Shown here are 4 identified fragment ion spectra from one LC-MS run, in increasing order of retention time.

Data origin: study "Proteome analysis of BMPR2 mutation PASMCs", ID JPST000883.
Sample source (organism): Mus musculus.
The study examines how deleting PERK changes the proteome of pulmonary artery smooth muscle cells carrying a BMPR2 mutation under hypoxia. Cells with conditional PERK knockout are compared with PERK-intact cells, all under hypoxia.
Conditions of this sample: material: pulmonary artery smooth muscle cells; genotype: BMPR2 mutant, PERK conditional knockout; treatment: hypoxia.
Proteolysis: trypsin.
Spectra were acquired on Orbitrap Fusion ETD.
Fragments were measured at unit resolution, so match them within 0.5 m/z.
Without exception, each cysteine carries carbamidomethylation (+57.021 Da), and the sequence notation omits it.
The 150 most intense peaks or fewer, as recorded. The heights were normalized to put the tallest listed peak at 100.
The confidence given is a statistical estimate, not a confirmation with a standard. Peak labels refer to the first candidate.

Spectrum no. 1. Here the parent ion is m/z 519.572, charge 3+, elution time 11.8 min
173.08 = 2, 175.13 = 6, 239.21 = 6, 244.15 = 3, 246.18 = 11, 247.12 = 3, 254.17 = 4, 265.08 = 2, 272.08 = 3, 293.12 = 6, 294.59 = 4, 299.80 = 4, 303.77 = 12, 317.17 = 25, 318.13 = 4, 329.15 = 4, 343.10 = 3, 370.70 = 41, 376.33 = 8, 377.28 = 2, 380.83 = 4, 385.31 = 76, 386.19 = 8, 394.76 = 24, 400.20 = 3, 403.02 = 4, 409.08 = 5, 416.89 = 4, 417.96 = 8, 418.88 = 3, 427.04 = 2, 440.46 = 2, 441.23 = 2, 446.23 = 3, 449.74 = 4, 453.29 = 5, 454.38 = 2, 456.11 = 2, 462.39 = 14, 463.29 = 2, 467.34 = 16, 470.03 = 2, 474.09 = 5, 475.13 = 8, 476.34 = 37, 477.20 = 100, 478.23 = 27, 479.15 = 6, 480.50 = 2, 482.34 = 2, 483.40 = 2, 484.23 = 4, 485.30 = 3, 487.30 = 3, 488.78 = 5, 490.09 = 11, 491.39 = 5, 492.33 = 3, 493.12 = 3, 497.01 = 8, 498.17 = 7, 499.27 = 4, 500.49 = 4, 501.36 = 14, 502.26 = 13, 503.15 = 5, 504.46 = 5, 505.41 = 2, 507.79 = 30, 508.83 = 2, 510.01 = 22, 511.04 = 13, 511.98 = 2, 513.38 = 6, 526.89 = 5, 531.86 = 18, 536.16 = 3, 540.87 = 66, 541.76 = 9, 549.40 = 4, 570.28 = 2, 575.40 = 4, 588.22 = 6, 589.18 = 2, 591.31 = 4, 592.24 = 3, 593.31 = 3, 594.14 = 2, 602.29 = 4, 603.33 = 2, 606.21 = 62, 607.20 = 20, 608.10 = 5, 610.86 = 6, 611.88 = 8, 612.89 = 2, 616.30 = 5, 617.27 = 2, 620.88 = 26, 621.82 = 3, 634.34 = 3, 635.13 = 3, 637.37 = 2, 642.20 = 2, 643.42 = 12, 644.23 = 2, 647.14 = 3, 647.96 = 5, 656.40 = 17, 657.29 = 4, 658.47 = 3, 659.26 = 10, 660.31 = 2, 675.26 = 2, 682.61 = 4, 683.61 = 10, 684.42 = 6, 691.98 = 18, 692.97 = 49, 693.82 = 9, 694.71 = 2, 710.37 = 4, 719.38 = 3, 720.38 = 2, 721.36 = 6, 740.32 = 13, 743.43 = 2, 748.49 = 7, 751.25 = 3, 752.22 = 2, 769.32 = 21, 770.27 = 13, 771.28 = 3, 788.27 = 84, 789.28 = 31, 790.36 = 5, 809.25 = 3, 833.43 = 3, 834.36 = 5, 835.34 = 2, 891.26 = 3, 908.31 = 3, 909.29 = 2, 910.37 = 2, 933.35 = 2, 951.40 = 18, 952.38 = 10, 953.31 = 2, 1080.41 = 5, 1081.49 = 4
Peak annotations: 477.20 y4, 788.27 b8, 385.31 y6++, 540.87 b10++, 606.21 y5, 692.97 y12++, 476.34 b9++, 789.28 b8 M+1, 620.88 b11++, 317.17 y3, 394.76 b8++, 769.32 y6, 607.20 y5 M+1, 691.98 b13++, 951.40 b9, 531.86 b10-H2O++, 656.40 b12++, 467.34 b9-H2O++, 462.39 y12+++, 770.27 y6 M+1, 303.77 y5++, 643.42 y11++, 246.18 y2, 952.38 b9 M+1, 659.26 b7, 611.88 b11-H2O++, 175.13 y1, 1080.41 b10, 254.17 b3-H2O, 1081.49 b10 M+1, 602.29 b6, 272.08 b3, 244.15 a3, 400.20 b4, 173.08 b2, 660.31 b7 M+1
First choice: ATVKDSGEYECAAR, probability 99%
Calculated monoisotopic mass: 1555.6937 Da
Bonds covered: 11 of 13
Precursor neutral mass: 1555.694 Da

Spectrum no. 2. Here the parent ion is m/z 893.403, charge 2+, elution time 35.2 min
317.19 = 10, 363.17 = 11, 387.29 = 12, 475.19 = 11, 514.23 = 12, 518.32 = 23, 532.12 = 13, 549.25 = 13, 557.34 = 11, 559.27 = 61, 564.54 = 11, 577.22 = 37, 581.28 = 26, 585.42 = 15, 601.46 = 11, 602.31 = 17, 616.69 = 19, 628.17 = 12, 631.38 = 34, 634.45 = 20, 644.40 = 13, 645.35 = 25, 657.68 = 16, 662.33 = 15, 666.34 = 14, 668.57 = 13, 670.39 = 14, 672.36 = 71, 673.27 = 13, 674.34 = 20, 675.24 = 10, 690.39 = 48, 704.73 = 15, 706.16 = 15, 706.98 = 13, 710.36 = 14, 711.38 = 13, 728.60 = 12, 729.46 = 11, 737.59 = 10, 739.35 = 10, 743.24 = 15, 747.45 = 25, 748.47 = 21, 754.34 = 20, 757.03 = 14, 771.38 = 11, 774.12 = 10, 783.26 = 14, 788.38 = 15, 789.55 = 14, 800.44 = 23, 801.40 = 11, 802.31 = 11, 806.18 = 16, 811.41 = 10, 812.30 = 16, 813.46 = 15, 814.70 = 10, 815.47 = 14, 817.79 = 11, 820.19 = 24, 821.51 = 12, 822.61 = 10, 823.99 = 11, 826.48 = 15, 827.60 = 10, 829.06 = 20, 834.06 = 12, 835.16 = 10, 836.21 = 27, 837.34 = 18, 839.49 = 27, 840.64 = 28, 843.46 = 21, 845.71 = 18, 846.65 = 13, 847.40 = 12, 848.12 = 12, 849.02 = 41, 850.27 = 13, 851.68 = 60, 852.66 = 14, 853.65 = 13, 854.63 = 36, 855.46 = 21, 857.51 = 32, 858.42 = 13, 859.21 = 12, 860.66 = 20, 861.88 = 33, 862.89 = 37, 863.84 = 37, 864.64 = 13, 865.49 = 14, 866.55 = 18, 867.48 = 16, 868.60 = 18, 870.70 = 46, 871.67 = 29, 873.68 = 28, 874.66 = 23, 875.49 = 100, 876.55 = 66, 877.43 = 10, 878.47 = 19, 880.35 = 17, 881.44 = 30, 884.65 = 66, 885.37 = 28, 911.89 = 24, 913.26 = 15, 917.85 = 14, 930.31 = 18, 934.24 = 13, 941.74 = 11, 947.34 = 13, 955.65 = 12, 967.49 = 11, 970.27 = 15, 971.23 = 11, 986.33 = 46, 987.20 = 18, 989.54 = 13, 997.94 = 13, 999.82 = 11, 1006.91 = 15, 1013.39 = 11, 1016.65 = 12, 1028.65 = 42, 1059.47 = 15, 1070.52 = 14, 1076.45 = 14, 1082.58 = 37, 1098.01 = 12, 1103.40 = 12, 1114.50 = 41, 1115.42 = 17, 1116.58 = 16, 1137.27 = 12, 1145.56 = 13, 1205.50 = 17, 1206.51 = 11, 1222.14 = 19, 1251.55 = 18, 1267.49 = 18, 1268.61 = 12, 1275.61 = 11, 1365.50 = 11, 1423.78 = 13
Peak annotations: 672.36 b5, 884.65 parent-H2O++, 986.33 y8, 1114.50 y9, 839.49 y7, 581.28 y5, 800.44 b6, 1251.55 y10, 987.20 y8 M+1, 1115.42 y9 M+1, 1205.50 b9, 1059.47 b8-NH3, 710.36 y6, 1076.45 b8, 783.26 b6-NH3, 947.34 b7, 673.27 b5 M+1, 801.40 b6 M+1, 1365.50 y11, 1206.51 b9 M+1, 363.17 y3
First choice: CLFNHKFEESMSEK, probability 99%
Calculated monoisotopic mass: 1784.7862 Da
Bonds covered: 8 of 13
Precursor neutral mass: 1784.791 Da

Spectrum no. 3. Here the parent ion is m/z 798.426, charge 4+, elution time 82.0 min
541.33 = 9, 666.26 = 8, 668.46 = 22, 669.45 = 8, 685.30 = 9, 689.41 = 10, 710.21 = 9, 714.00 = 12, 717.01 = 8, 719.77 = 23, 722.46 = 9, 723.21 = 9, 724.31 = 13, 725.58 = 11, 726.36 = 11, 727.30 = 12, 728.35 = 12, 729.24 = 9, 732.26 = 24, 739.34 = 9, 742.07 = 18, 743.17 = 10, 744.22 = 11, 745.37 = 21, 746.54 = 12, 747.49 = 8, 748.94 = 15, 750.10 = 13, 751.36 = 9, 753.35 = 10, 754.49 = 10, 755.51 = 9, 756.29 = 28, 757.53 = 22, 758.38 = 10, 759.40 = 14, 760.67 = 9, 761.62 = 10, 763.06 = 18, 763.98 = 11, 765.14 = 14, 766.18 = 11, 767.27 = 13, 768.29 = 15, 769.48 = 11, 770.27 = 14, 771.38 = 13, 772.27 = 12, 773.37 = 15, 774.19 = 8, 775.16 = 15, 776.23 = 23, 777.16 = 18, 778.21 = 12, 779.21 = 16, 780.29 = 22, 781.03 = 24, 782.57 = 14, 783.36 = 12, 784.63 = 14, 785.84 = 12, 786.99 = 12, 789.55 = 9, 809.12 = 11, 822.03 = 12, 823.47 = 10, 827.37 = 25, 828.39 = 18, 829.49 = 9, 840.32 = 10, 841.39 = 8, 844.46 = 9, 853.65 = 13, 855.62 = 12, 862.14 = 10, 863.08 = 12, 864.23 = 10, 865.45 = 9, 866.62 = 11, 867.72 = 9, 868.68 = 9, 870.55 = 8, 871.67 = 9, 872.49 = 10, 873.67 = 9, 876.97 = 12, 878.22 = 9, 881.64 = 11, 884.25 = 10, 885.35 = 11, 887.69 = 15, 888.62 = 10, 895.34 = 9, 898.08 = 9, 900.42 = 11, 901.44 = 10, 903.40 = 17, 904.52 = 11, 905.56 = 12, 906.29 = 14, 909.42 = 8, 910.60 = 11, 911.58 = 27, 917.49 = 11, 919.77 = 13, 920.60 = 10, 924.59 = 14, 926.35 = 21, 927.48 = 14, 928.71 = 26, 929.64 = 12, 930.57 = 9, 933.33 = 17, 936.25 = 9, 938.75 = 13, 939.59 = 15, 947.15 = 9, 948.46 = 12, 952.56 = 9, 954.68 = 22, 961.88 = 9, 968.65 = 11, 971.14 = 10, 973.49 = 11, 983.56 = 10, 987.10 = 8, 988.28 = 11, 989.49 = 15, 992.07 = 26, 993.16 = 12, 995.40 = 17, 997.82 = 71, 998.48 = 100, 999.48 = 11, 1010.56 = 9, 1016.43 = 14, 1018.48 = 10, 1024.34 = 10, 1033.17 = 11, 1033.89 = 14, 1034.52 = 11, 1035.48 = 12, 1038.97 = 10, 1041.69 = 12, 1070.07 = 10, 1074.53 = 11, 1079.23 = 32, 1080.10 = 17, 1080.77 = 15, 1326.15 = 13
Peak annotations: 997.82 y28+++, 1079.23 y19++, 756.29 y6, 827.37 y7, 926.35 y8, 927.48 y8 M+1, 853.65 y15++, 1034.52 b11, 541.33 y4
First choice: TVTSAAMTSALPIIQKLEPQIAVANTYACK, probability 99%
Calculated monoisotopic mass: 3189.6778 Da
Bonds covered: 7 of 29
Precursor neutral mass: 3189.675 Da

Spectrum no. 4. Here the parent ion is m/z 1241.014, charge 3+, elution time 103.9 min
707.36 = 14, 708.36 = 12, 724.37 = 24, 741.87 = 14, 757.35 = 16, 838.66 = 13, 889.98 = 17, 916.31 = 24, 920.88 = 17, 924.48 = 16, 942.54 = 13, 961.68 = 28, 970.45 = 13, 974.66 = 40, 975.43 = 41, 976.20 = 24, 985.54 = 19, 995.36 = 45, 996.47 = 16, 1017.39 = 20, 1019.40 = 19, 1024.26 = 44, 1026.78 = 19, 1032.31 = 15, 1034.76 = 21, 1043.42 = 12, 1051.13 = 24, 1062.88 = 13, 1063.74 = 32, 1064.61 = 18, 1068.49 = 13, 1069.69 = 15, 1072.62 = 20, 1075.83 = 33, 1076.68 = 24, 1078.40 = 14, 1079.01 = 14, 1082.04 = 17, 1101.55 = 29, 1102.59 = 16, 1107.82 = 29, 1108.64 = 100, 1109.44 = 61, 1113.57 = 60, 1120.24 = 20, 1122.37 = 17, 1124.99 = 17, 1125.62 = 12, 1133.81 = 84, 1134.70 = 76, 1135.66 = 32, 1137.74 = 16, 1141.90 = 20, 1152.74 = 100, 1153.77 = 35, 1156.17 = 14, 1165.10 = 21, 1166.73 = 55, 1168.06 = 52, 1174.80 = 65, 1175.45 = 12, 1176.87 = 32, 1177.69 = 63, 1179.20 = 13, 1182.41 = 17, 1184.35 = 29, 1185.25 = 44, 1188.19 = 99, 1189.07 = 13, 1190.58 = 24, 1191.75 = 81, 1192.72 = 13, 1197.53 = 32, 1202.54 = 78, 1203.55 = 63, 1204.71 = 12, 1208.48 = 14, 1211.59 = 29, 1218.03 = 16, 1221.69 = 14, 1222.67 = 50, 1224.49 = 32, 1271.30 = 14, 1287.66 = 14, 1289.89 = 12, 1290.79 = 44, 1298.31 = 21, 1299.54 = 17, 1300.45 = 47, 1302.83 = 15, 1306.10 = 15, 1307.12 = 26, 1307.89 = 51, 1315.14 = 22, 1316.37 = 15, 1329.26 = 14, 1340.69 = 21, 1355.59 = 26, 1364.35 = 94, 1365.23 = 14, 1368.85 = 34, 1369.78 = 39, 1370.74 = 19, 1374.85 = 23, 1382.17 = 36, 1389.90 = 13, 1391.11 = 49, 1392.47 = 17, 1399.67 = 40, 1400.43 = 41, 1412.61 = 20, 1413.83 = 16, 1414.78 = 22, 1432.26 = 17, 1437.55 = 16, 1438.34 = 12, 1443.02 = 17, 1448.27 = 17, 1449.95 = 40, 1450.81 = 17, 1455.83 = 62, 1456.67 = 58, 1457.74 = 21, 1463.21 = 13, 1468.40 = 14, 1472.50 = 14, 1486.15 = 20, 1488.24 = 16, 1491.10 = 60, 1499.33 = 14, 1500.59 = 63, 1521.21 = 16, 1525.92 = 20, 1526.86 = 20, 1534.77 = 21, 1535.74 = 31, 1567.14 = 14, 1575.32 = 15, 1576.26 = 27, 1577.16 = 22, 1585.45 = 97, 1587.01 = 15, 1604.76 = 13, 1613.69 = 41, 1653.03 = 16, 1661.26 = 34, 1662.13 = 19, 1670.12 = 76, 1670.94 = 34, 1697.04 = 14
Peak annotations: 1108.64 y11, 1133.81 b21++, 1202.54 b12, 1203.55 b12 M+1, 1455.83 y14, 1109.44 y11 M+1, 1456.67 y14 M+1, 995.36 y10, 1449.95 b27++, 1399.67 b26++, 1368.85 y13, 1101.55 b11, 724.37 y7, 1026.78 b19++, 996.47 y10 M+1, 924.48 y9, 1102.59 b11 M+1, 1499.33 b28++, 1221.69 y12
First choice: GKPQISTSSSQTPLLQWVLTLSFLLATVAVGIYAM, probability 90%
Calculated monoisotopic mass: 3720.0212 Da
Bonds covered: 11 of 34
Precursor neutral mass: 3720.020 Da